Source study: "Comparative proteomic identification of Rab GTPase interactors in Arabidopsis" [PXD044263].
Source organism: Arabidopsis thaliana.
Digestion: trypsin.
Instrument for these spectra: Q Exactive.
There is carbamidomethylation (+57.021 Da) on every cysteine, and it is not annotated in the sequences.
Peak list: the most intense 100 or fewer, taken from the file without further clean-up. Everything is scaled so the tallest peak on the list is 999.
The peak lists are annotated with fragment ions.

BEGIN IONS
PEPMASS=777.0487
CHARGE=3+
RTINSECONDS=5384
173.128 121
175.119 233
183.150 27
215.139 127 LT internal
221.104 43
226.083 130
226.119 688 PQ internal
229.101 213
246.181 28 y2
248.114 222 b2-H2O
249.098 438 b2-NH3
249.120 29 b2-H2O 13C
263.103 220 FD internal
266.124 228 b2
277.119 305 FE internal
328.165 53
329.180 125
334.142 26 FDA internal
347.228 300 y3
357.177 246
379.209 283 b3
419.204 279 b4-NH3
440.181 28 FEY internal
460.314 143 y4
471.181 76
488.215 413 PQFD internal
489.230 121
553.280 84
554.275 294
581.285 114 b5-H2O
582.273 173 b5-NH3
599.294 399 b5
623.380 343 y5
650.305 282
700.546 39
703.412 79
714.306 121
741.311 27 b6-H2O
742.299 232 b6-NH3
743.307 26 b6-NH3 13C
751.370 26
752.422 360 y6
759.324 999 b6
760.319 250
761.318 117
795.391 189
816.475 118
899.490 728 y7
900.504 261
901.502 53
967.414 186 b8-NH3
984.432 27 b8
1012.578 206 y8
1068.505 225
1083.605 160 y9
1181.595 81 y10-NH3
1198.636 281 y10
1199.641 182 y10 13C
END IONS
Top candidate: QHIGYCPQFDALFEYLTVK
Est. probability: 0.99
Mods: only the fixed ones
Chemical formula: C109H157N25O30S
Monoisotopic mass: 2328.1249 Da
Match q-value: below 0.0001
Measured neutral mass: 2328.124 Da
Order taken from the database: Q1-H2, G4-Y5, P7-Q8, V18-K19